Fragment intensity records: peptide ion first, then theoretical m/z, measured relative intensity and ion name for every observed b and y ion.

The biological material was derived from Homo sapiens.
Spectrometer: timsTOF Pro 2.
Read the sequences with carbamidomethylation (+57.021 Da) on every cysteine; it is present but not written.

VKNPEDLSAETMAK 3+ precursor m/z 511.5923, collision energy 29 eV
> 1191.556 444 (y11)
> 1083.532 487 (b10)
> 965.461 188 (y9)
> 954.489 333 (b9)
> 883.452 213 (b8)
> 850.434 230 (y8)
> 796.420 470 (b7)
> 737.350 999 (y7)
> 717.351 751 (y13++)
> 683.336 589 (b6)
> 650.318 845 (y6)
> 596.282 427 (y11++)
> 579.281 768 (y5)
> 568.309 273 (b5)
> 542.269 196 (b10++)
> 450.238 777 (y4)
> 442.230 819 (b8++)
> 398.714 879 (b7++)
> 349.190 435 (y3)
> 342.214 427 (b3)
> 228.171 376 (b2)

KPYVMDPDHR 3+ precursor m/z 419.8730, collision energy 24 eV
> 1032.457 266 (y8)
> 946.434 118 (b8)
> 869.393 136 (y7)
> 770.325 281 (y6)
> 734.354 213 (b6)
> 639.284 174 (y5)
> 619.327 248 (b5)
> 565.258 92 (y9++)
> 524.258 999 (y4)
> 516.732 183 (y8++)
> 488.287 216 (b4)
> 427.205 322 (y3)
> 389.218 154 (b3)
> 385.666 216 (y6++)
> 320.146 195 (y5++)
> 312.178 641 (y2)
> 262.632 443 (y4++)
> 226.155 266 (b2)

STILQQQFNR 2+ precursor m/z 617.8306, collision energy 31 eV
> 1046.574 999 (y8)
> 946.499 271 (b8)
> 933.490 989 (y7)
> 820.406 524 (y6)
> 799.431 301 (b7)
> 692.347 931 (y5)
> 671.372 116 (b6)
> 564.289 882 (y4)
> 543.314 621 (b5)
> 436.230 116 (y3)
> 415.255 223 (b4)
> 302.171 582 (b3)
> 289.162 543 (y2)

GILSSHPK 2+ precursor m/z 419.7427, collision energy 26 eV
> 781.457 21 (y7)
> 668.373 999 (y6)
> 595.320 30 (b6)
> 555.289 479 (y5)
> 468.257 164 (y4)
> 458.261 59 (b5)
> 381.224 89 (y3)
> 371.229 29 (b4)
> 284.197 32 (b3)
> 244.166 63 (y2)

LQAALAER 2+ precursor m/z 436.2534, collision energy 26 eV
> 758.416 147 (y7)
> 697.388 7 (b7)
> 630.357 999 (y6)
> 559.320 163 (y5)
> 497.308 16 (b5)
> 488.283 199 (y4)
> 384.224 37 (b4)
> 375.199 101 (y3)
> 313.187 62 (b3)
> 304.162 39 (y2)
> 242.150 109 (b2)

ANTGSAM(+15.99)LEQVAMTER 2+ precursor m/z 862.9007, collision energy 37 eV
> 1294.613 391 (y11)
> 1223.576 405 (y10)
> 1189.552 174 (b12)
> 1118.515 376 (b11)
> 1076.541 362 (y9)
> 963.456 782 (y8)
> 891.388 999 (b9)
> 834.414 912 (y7)
> 706.355 739 (y6)
> 649.261 579 (b7)
> 607.287 666 (y5)
> 536.250 652 (y4)
> 502.226 854 (b6)
> 405.209 652 (y3)
> 344.156 594 (b4)